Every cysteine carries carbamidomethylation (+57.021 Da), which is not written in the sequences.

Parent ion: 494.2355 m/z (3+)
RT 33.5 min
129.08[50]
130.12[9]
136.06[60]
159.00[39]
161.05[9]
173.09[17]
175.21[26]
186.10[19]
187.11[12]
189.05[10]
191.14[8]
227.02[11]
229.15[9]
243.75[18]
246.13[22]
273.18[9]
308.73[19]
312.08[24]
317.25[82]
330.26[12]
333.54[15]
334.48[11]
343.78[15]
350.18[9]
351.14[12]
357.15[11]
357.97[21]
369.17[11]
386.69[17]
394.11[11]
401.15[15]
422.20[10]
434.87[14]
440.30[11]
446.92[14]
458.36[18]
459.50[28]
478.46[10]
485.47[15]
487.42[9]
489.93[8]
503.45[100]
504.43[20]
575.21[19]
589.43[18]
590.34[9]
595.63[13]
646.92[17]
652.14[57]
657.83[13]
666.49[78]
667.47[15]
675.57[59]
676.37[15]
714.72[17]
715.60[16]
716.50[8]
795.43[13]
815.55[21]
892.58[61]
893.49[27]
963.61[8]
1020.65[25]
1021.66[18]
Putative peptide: MGSGKGAPEYWAAR [90%]
Modifications: none
Theoretical neutral mass: 1479.6929 Da
Error: -5.5 ppm
Explained intensity: 50%
Backbone bonds with an ion: 11 of 13
Protein: Large ribosomal subunit protein uL16 (rplP, A9W4Q8)
Organism: Methylorubrum extorquens
Stretches of unproven order: S3-G4
Marked peaks: 136.06 = imm(Y), 175.21 = y1, 317.25 = y3, 343.78 = b8 2+, 446.92 = y7 2+, 489.93 = b10 2+, 503.45 = y4, 504.43 = y4 iso1, 575.21 = y10 2+, 589.43 = b7, 646.92 = y12 2+, 666.49 = y5, 667.47 = y5 iso1, 675.57 = y13 2+, 795.43 = y6, 815.55 = b9, 892.58 = y7, 893.49 = y7 iso1, 963.61 = y8, 1020.65 = y9, 1021.66 = y9 iso1

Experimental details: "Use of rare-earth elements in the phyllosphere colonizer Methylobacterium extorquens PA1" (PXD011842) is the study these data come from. Taxonomy: Methylorubrum extorquens PA1. Conditions of this sample: strain: PA1; material: bacterial cells. The sample was digested using trypsin. Fragmentation: HCD; instrument: Orbitrap Fusion. Fragments were measured at unit resolution, so match them within 0.5 m/z.